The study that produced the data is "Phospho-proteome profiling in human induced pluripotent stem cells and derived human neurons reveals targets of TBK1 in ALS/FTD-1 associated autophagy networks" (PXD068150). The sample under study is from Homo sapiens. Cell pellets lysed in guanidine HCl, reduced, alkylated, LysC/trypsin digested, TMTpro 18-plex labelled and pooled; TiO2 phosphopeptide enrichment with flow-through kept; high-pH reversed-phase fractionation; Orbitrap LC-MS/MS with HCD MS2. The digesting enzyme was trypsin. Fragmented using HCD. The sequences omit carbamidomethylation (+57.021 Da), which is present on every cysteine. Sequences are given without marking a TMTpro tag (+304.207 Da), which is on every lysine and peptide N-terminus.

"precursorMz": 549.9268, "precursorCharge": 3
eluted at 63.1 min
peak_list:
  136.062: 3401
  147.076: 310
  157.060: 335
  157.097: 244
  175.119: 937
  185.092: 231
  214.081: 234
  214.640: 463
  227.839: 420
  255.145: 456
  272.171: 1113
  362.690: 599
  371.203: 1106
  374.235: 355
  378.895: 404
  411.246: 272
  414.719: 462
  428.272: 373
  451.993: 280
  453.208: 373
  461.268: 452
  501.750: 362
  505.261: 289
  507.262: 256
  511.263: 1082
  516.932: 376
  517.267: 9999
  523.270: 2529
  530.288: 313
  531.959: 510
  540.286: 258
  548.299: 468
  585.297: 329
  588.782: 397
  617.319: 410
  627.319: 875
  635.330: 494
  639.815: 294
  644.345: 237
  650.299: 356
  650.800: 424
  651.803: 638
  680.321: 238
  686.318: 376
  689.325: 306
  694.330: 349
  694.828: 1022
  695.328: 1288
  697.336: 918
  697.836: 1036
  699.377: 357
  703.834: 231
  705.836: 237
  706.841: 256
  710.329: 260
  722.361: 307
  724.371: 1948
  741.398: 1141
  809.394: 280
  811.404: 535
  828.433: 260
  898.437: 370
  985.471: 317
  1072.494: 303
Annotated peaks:
175.119,y1
272.171,y2
428.272,y3
214.640,y3^2+
644.345,y5
741.398,y6
371.203,y6^2+
828.433,y7
414.719,y7^2+
501.750,y9^2+
588.782,y11^2+
255.145,y2-17
411.246,y3-17
540.286,y4-17
627.319,y5-17
724.371,y6-17
362.690,y6-17^2+
811.404,y7-17
898.437,y8-17
985.471,y9-17
1072.494,y10-17
461.268,b2-98
548.299,b3-98
635.330,b4-98
722.361,b5-98
809.394,b6-98
639.815,b10-98^2+
517.267,precursor-98^3+
157.097,internal-SP-28
185.092,internal-SP
Rank 1: S[+79.9663]SSSSSPSERPR
How sure: 95%
Modifications: phosphorylation on S1
Calculated mass: 1646.7586 Da
Precursor mass error: -0.0 ppm
Bonds covered: 8 of 11
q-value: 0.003
Species: Homo sapiens
Measured neutral mass: 1646.759 Da
Order not fixed by the main ion series: S8-E9